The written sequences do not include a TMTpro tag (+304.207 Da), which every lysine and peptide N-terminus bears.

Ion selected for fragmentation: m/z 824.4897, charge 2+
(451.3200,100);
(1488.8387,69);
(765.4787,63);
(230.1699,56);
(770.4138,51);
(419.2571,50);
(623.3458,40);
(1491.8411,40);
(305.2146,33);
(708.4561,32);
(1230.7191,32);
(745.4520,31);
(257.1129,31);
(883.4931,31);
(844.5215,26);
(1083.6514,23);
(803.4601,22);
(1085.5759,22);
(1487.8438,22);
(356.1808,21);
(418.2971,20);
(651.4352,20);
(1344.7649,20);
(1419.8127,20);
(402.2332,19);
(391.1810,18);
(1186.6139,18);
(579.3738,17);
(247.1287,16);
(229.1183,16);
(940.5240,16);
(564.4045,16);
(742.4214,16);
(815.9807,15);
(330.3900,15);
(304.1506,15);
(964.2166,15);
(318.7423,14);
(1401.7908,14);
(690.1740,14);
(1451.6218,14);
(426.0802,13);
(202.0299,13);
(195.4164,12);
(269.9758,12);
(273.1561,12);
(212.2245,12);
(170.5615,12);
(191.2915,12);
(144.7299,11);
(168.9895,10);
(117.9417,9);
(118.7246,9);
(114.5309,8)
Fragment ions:
ion	m/z
y1+ +K	451.3200
y2+ +L	564.4045
y3+ +S	651.4352
y4+ +G	708.4561
y5+ +G	765.4787
b1+ +N	419.2571
b3+ +FG	623.3458
b4+ +F	770.4138
b5+ +I	883.4931
b6+ +G	940.5240
a4+	742.4214
parent-NH3++	815.9807
tag ion	305.2146
Candidate sequences:
- NFGFIGGSLK (prob. 99%)
PTMs: only the fixed ones | Calculated mass: 1646.9641 Da | Precursor mass error: +0.4 ppm

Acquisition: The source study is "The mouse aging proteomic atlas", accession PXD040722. This one is from Mus musculus. Sample details: strain: C57BL/6J; genotype: wild type; mixed in run: ages 6, 15, 24 and 30 months. Protein cleavage by trypsin. Instrument used: Orbitrap Fusion Lumos.